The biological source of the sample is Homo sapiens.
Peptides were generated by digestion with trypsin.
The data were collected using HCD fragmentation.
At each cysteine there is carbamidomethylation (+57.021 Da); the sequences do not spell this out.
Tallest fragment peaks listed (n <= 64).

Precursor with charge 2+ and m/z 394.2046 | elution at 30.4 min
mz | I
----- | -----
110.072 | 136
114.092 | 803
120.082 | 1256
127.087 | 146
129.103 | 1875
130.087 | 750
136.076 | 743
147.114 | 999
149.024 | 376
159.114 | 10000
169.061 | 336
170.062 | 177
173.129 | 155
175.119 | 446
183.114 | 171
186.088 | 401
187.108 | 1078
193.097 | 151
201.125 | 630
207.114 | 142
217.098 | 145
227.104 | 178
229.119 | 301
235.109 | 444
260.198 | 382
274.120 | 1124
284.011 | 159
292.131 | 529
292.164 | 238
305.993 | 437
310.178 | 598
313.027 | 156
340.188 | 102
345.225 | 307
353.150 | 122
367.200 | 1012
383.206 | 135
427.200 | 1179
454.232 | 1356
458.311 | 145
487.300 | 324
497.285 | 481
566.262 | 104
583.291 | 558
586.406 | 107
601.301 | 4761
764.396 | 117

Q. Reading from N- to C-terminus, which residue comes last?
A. K, that is, lysine.

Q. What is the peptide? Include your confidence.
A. {"SVFSGYK": "99%"}

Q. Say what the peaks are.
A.
147.114	y(1)
310.178	y(2)
367.200	y(3)
454.232	y(4)
601.301	y(5)
187.108	b(2)
129.103	y(1)-H2O
130.087	y(1)-NH3
292.164	y(2)-H2O
583.291	y(5)-H2O
159.114	a(2)
207.114	internal FS-CO
217.098	internal FS-H2O
235.109	internal FS
274.120	internal FSG-H2O
292.131	internal FSG
120.082	imm F
136.076	imm Y

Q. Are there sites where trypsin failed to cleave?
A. No.

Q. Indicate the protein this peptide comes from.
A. [F-actin]-monooxygenase MICAL3 (MICAL3, Q7RTP6), residues 1742 to 1748.

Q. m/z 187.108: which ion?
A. That peak, m/z 187.108, is b(2): the first 2 residues (SV), charge 1+.

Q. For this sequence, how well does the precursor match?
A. Theory gives m/z 394.2029; the error is then +4.4 ppm.